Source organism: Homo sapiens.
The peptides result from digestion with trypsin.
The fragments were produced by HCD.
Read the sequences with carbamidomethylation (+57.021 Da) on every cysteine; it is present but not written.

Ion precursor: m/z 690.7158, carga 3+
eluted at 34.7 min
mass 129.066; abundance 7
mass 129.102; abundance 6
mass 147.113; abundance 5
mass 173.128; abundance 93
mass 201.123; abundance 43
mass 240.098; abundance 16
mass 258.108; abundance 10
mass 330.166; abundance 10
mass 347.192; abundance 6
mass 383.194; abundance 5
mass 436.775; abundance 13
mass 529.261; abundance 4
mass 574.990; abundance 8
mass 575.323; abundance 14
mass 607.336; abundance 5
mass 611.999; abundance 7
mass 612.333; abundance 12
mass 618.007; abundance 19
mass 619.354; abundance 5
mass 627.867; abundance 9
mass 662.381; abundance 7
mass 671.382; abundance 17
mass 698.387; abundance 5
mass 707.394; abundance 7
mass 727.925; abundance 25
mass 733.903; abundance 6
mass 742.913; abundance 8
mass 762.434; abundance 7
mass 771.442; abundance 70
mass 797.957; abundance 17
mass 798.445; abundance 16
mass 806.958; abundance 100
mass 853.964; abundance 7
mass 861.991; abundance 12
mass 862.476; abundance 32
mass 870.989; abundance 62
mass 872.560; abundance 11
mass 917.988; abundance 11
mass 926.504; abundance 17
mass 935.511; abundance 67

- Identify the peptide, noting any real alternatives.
  SLEQASLSPLGDRRPSTKK
Certainty: near certain

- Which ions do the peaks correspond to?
  129.10 -> y1-H2O; 147.11 -> y1; 173.13 -> a2; 201.12 -> b2; 240.10 -> int. EQ-H2O; 258.11 -> int. EQ; 330.17 -> b3; 383.19 -> int. PLGD; 436.78 -> y7++; 529.26 -> b5; 619.35 -> y11-NH3++; 627.87 -> y11++; 662.38 -> y12-H2O++; 671.38 -> y12++; 727.93 -> y13++; 762.43 -> y14-H2O++; 771.44 -> y14++; 797.96 -> y15-H2O++; 798.45 -> y15-NH3++; 806.96 -> y15++; 861.99 -> y16-H2O++; 862.48 -> y16-NH3++; 870.99 -> y16++; 926.50 -> y17-H2O++; 935.51 -> y17++

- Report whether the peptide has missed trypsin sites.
  Uncut after R13 and K18; total 2.